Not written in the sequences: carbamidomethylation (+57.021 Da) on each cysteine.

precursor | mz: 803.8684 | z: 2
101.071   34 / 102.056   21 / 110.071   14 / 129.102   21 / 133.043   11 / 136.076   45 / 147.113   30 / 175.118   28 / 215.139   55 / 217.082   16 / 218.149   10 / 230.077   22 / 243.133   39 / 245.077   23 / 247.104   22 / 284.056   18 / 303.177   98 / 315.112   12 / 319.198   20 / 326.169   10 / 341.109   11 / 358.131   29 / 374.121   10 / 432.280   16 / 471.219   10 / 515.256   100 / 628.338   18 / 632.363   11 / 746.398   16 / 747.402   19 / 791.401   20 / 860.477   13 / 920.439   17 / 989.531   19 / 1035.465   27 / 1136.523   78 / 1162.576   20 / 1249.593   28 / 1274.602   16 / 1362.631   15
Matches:
  DNQLTDEYLPDQR (prob. 0.99)
PTMs: none; Chemical formula: C67H103N19O27; Calculated monoisotopic mass: 1605.7271 Da; Source protein: Nidogen-2 isoform X1 (nid2a, A0A8M2BH70); Location: 1778-1790; Residues whose order the peaks leave open: D1-N2, P10-D11
Annotated peaks:
101.071   34 <Imm-Q> / 102.056   21 <Imm-E> / 110.071   14 <unknown> / 129.102   21 <unknown> / 133.043   11 <unknown> / 136.076   45 <Imm-Y> / 147.113   30 <unknown> / 175.118   28 <y1> / 215.139   55 <internal LT> / 217.082   16 <internal TD> / 218.149   10 <unknown> / 230.077   22 <b2> / 243.133   39 <unknown> / 245.077   23 <internal DE> / 247.104   22 <unknown> / 284.056   18 <unknown> / 303.177   98 <y2> / 315.112   12 <unknown> / 319.198   20 <unknown> / 326.169   10 <internal LPD> / 341.109   11 <b3-NH3> / 358.131   29 <b3> / 374.121   10 <unknown> / 432.280   16 <unknown> / 471.219   10 <b4> / 515.256   100 <y4> / 628.338   18 <y5> / 632.363   11 <unknown> / 746.398   16 <unknown> / 747.402   19 <unknown> / 791.401   20 <y6> / 860.477   13 <unknown> / 920.439   17 <y7> / 989.531   19 <unknown> / 1035.465   27 <y8> / 1136.523   78 <y9> / 1162.576   20 <unknown> / 1249.593   28 <y10> / 1274.602   16 <unknown> / 1362.631   15 <unknown>

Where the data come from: The analysed material came from Danio rerio. Conditions of this sample: material: larval heads. The proteins underwent trypsin digestion. Acquisition instrument: Q Exactive. The peak lists were processed by MaxQuant, which moves fragments of known charge to their 1+ m/z.